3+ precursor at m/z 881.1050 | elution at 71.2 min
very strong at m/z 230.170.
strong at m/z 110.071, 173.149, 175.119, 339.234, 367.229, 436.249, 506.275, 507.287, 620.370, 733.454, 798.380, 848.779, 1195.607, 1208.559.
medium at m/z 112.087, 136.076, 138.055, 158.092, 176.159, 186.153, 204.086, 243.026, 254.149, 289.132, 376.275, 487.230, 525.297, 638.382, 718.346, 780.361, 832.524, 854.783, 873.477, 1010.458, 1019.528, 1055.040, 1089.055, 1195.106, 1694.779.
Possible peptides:
- [TMT6plex]-HS[Phospho]AIIVPSYRPTPDYETVMR - 0.99
Modifications: a TMT 6/10/11-plex tag on the N-terminus and phosphorylation on S2; Intensity explained: 74%; Protein: Tyrosine-protein phosphatase non-receptor type 14 (PTPN14, Q15678); Protein positions: 431-450; Measured neutral mass: 2640.293 Da
Peak annotations: 175.119: y1, 506.275: y4, 798.380: y6, 1010.458: y8, 1208.559: y10, 367.229: b1, 718.346: b4, 158.092: y1-NH3, 289.132: y2-NH3, 1694.779: y14-NH3, 1089.055: y19-H3PO4++, 436.249: b2-H3PO4, 507.287: b3-H3PO4, 254.149: b3-H3PO4++, 620.370: b4-H3PO4, 733.454: b5-H3PO4, 832.524: b6-H3PO4, 873.477: b14-H3PO4++, 1019.528: b16-H3PO4++, 339.234: a1, 110.071: imm H, 112.087: imm R-NH3, 136.076: imm Y, 230.170: cleaved tag

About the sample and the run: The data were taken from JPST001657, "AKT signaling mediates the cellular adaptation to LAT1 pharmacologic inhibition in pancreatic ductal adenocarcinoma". The sample analysed here came from Homo sapiens. The proteins had been digested by trypsin. The instrument used was Q Exactive.